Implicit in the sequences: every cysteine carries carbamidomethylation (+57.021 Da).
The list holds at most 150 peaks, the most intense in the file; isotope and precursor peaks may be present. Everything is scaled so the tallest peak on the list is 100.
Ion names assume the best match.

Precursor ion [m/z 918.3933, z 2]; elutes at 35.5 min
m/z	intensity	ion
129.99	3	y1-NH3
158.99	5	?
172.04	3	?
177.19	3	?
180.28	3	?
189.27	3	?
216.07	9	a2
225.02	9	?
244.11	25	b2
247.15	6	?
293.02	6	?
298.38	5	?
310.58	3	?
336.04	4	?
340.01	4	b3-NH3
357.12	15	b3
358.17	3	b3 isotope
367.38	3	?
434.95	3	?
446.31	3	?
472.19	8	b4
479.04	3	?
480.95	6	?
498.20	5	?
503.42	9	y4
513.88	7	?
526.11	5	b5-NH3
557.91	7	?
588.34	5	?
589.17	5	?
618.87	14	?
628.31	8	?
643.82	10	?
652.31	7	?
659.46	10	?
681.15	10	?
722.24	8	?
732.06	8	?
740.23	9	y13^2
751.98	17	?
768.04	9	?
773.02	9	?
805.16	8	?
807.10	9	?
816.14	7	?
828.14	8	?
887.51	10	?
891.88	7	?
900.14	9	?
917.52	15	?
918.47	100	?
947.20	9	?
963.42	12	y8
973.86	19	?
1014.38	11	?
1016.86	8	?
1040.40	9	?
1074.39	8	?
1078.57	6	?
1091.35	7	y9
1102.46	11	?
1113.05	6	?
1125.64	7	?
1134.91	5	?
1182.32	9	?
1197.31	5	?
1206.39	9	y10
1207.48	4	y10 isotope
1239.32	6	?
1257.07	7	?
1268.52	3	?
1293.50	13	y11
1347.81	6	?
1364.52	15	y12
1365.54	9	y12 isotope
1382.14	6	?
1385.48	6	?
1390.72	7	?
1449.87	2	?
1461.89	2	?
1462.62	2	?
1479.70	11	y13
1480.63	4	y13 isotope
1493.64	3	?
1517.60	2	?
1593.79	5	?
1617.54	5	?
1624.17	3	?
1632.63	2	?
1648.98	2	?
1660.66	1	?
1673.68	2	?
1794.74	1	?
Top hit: NELDASDQDTEDENIK 99%
Formula: C72H114N20O36; Calculated mass: 1834.7705 Da; Precursor mass error: +0.9 ppm; Matched intensity: 23%; Cleavages seen: 8 of 15; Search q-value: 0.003; Protein: FRAS1-related extracellular matrix protein 3 precursor (frem3, B6IDE8); Observed mass: 1834.772 Da

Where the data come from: Species sampled: Danio rerio. Sample details: material: extracellular vesicles. Protein cleavage by trypsin. For these measurements the instrument was LTQ Orbitrap and fragmentation was done by HCD. Fragment masses are of low resolution, good to about 0.5 m/z.